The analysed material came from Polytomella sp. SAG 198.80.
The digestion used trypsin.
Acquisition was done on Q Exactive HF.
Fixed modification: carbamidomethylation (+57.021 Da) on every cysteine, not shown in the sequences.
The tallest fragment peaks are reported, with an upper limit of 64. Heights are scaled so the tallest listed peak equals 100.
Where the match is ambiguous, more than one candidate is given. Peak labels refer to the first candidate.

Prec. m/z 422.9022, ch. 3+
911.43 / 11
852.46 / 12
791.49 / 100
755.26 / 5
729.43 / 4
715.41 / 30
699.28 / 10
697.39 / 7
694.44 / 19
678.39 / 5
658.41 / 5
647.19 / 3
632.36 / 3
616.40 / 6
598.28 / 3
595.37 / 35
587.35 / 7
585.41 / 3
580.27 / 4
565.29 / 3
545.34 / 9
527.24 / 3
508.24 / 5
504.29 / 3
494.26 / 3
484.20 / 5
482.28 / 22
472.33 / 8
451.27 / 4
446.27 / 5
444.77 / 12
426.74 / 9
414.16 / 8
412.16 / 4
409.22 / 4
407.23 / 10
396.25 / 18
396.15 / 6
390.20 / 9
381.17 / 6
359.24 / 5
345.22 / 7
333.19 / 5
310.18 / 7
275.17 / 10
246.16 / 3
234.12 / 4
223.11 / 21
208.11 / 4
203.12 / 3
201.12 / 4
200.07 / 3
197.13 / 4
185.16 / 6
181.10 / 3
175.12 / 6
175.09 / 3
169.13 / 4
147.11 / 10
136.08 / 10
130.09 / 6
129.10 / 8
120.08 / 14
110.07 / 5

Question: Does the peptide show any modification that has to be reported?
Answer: No modifications to list.

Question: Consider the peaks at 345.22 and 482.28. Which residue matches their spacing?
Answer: The spacing of 137.06 matches histidine (H), whose residue mass is 137.06.

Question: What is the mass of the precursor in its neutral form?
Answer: 1265.685 Da. Working: subtract the proton mass 1.00728 from the m/z, then multiply by 3.

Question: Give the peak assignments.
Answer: y1 +R = 175.12; y3 +LG = 345.22; y4 +H = 482.28; y5 +I = 595.37; y6 +V = 694.44; y7 +P = 791.49; y7(2+) = 396.25; y8(2+) +P = 444.77; a2 = 223.11; internal-PV-CO = 169.13; internal-PV = 197.13; Imm-H = 110.07; Imm-Y = 136.08

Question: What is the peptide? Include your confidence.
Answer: SYQPPVIHLGR (confidence 0.99)